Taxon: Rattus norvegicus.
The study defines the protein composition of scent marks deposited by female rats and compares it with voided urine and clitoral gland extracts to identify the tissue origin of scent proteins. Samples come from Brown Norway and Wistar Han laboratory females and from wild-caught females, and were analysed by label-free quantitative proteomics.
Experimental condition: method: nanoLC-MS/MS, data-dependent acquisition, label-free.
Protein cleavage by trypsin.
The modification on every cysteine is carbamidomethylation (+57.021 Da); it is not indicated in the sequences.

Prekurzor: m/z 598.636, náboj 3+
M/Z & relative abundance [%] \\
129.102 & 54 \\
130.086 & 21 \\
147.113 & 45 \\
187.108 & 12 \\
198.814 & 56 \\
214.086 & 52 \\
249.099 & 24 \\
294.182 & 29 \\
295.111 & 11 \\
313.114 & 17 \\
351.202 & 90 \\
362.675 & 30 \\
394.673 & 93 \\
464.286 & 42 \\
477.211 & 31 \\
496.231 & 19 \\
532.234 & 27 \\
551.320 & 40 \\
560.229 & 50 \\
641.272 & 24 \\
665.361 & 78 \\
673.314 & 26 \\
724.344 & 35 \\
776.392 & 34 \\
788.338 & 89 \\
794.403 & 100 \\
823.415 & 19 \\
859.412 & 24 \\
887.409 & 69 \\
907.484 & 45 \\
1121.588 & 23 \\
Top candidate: FM(+15.99)QHIDVLENSLGFK [99%]
Modifications: oxidation on M2; Elemental formula: C81H124N20O24S; Theoretical neutral mass: 1792.8818 Da; Cleavages seen: 12 of 14; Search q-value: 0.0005; Measured neutral mass: 1792.886 Da; Termini: one end was not made by the enzyme
Fragment annotation:
794.403	y7+
394.673	b6++
351.202	y3+
788.338	b6+
665.361	y6+
887.409	b7+
129.102	y1-H2O+
560.229	b4+
147.113	y1+
907.484	y8+
464.286	y4+
551.320	y5+
724.344	b6-CH4SO+
776.392	y7-H2O+
294.182	y2+
532.234	a4+
673.314	b5+
859.412	a7+
1121.588	y10+
130.086	y1-NH3+
823.415	b7-CH4SO+
496.231	b4-CH4SO+
295.111	b2+